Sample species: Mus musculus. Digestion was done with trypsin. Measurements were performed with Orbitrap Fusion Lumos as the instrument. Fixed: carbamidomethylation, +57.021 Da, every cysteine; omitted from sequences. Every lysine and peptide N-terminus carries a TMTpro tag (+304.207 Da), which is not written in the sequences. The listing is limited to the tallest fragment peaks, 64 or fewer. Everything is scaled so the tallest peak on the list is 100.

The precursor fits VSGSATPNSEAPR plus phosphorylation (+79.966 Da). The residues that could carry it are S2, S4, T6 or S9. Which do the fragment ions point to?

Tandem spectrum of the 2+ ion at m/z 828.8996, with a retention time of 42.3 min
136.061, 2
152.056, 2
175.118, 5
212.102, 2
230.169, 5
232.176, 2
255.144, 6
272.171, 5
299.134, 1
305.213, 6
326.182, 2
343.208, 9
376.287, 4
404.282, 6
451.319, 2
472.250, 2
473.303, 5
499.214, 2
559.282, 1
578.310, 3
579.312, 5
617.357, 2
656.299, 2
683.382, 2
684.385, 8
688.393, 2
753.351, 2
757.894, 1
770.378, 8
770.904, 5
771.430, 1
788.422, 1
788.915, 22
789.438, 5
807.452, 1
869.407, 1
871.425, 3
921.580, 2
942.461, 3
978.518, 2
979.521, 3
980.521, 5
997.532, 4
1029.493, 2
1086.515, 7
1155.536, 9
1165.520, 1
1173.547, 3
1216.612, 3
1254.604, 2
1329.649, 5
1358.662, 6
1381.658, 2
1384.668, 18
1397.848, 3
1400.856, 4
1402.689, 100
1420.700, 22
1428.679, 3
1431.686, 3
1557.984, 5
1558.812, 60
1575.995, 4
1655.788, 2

Checked against y10 at 1029.493 and y11 at 1086.515: S2 fits, no fit for S4. Putting the modification on S2 matches y8 at 871.425, y9 at 942.461 and y11 at 1086.515; putting it on T6 does not. Agreement with y7 at 770.378, y8 at 871.425 and y11 at 1086.515 is found for S2 but not for S9. S2 is the site: VS(+79.97)GSATPNSEAPR.

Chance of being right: 99%
What each peak is: 343.208: y3; 1155.536: y12-H3PO4; 770.378: y7; 1086.515: y11; 305.213: intact tag; 255.144: y2-NH3; 404.282: b1; 473.303: b2-H3PO4; 789.438: b6-H3PO4; 272.171: y2; 175.118: y1; 376.287: a1; 871.425: y8; 942.461: y9; 1216.612: b10-H3PO4; 499.214: int. PNSEA; 326.182: y3-NH3; 688.393: b5-H3PO4; 753.351: y7-NH3; 1029.493: y10; 472.250: y4; 617.357: b4-H3PO4; 656.299: y6-NH3; 299.134: int. PNS; 559.282: y5; 869.407: b6-H2O